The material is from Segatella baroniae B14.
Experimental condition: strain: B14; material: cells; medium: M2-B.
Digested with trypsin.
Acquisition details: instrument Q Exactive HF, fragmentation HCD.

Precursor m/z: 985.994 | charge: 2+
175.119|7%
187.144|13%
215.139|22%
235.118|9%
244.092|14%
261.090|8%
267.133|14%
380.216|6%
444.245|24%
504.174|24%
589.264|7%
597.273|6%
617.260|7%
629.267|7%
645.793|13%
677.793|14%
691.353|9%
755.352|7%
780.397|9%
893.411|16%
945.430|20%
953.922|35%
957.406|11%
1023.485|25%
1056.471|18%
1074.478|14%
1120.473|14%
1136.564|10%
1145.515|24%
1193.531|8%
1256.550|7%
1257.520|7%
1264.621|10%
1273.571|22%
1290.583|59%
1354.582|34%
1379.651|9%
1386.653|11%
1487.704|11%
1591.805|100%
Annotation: y1 (175.119), y8 (945.430), y9 (1074.478), y10 (1145.515), y11 (1273.571), y12 (1386.653), y13 (1487.704), y9-H2O (1056.471), y11-NH3 (1256.550)
Rank 1: LIEGATLQAEGNENLNER (90%)
Mods: none
Elemental formula: C81H135N25O32
Share of listed intensity explained: 20%
Cleavages seen: 7 of 17
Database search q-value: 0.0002
Protein: 5'-Nucleotidase domain protein (PBR_2275, D8DYL7)
Location: 369-386
Measured neutral mass: 1969.973 Da
Stretches of unproven order: L1-A5, G11-E17